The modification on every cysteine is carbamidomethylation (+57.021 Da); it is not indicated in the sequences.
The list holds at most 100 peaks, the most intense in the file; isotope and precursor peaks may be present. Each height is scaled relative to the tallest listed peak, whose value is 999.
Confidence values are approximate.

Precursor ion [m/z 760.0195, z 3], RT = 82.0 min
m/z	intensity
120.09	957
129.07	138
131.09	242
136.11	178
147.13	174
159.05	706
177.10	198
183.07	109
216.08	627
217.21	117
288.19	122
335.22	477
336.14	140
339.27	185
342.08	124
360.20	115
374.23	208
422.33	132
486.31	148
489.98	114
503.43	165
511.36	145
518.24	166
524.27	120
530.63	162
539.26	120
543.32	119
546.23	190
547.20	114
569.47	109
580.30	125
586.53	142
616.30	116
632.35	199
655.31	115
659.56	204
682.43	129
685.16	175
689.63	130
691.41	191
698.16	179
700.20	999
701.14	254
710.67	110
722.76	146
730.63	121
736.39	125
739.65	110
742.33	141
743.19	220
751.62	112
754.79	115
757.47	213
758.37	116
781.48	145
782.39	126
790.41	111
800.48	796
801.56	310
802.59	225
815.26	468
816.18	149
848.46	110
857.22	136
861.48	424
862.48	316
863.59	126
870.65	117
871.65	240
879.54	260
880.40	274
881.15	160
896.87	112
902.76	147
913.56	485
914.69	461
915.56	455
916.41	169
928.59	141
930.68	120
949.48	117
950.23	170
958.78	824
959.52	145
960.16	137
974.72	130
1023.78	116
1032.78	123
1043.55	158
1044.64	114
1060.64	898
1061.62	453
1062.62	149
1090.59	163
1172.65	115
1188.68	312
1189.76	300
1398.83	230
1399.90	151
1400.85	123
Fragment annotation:
y12++ 700.20
immonium F 120.09
y9 1060.64
y17++ 958.78
y7 800.48
b2 or y3++ 159.05
b3 216.08
y8 913.56
a4 335.22
y14++ 815.26
y9 13C 1061.62
y10 1188.68
y7 13C 801.56
b9 880.40
y15++ 879.54
a2 131.09
y12 1398.83
y13++ 757.47
b7-H2O 632.35
y1 147.13
b11 1090.59
y9-NH3 1043.55
y12 13C 1399.90
y5 511.36
a5 422.33
y9-NH3 13C 1044.64
Proposed peptides:
#1 TGGFSAEDDPLQFLCEHGAVK 99%
Modifications: only the fixed ones
Elemental formula: C99H148N26O34S
Calculated mass: 2277.0372 Da
Intensity explained: 48%
Bonds covered: 12 of 20
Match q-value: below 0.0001
Protein match: DHHC zinc finger domain-containing protein (TGME49_293730, A0A125YY95)
Protein positions: 311-331
Organism: Toxoplasma gondii
Stretches of unproven order: T1-G3, S5-A6, P10-L11, C15-E16, H17-V20

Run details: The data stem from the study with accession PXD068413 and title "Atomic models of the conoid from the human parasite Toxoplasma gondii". Taxon: Toxoplasma gondii. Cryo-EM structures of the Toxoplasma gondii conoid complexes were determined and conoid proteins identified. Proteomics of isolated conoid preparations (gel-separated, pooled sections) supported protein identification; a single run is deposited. Digestion: trypsin. Data acquired on Orbitrap Eclipse. Fragment m/z values are accurate only to about 0.5.